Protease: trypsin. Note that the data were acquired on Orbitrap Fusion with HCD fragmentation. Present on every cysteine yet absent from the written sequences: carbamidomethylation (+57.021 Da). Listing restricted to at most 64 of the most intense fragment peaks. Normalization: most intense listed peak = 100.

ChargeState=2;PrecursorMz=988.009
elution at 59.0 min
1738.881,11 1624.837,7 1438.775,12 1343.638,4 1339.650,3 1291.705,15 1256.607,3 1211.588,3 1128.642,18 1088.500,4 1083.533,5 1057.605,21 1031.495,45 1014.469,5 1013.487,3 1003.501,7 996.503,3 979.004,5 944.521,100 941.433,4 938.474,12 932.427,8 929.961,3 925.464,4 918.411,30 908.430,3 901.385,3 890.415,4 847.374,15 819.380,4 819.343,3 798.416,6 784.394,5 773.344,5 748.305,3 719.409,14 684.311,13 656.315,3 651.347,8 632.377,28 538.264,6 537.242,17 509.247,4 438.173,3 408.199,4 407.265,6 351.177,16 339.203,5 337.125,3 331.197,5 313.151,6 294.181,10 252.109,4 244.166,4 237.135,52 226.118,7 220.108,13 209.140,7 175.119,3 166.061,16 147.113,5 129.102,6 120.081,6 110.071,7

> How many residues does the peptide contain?
17 residues in total.

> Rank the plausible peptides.
VHNGEFYALPQSPQLFK - 99%

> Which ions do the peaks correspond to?
110.071 Imm-H; 120.081 Imm-F; 129.102 y1-H2O; 147.113 y1; 209.140 a2; 226.118 PQ internal; 237.135 b2; 252.109 HN internal; 294.181 y2; 313.151 PQS internal; 339.203 LPQ internal; 351.177 b3; 407.265 y3; 408.199 b4; 438.173 HNGE internal; 509.247 a5; 537.242 b5; 538.264 PQSPQ internal; 632.377 y5; 651.347 PQSPQL internal; 656.315 a6; 684.311 b6; 719.409 y6; 819.380 a7; 847.374 b7; 890.415 a8; 901.385 b8-NH3; 918.411 b8; 929.961 y16-NH3²⁺; 938.474 y16²⁺; 944.521 y8; 979.004 prec-H2O²⁺; 1003.501 a9; 1013.487 b9-H2O; 1014.469 b9-NH3; 1031.495 b9; 1057.605 y9; 1128.642 y10; 1256.607 b11; 1291.705 y11; 1343.638 b12; 1438.775 y12; 1624.837 y14; 1738.881 y15

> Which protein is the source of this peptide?
Aspartate--tRNA(Asp/Asn) ligase (aspS, A0AA86AJZ6, Sulfurospirillum multivorans), residues 184 to 200.